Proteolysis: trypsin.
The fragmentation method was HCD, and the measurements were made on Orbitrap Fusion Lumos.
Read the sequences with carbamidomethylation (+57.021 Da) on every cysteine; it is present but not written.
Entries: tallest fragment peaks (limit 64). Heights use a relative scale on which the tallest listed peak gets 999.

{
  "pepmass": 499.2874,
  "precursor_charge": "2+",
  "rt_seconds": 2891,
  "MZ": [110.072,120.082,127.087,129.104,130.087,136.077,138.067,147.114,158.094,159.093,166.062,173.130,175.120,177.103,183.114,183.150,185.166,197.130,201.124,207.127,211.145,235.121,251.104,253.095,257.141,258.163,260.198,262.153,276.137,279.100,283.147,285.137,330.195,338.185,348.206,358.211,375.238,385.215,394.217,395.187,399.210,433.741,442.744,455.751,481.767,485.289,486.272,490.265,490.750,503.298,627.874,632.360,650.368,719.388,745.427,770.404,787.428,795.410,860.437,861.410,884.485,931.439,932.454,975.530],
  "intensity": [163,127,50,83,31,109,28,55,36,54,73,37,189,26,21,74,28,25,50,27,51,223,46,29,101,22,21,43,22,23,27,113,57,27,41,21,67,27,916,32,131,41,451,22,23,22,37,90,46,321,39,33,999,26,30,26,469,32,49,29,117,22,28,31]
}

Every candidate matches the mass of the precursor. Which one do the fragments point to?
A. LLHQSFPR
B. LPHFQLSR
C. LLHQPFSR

Option B: LPHFQLSR. A count of matched b and y ions gives 3 for A, 11 for B and 4 for C.

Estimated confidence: 99%
Fragment ions: 110.072 immonium H, 120.082 immonium F, 158.094 y1-NH3, 173.130 internal-LS-CO, 175.120 y1, 183.114 internal-LS-H2O, 183.150 a2, 201.124 internal-LS, 207.127 internal-PH-CO, 211.145 b2, 235.121 internal-PH, 257.141 internal-HF-CO, 262.153 y2, 276.137 internal-FQ, 285.137 internal-HF, 330.195 b3-H2O, 348.206 b3, 358.211 y3-NH3, 375.238 y3, 385.215 y6-H2O++, 394.217 y6++, 433.741 y7-H2O++, 442.744 y7++, 485.289 y4-H2O, 486.272 y4-NH3, 503.298 y4, 632.360 y5-H2O, 650.368 y5, 719.388 b6-NH3, 770.404 y6-NH3, 787.428 y6, 884.485 y7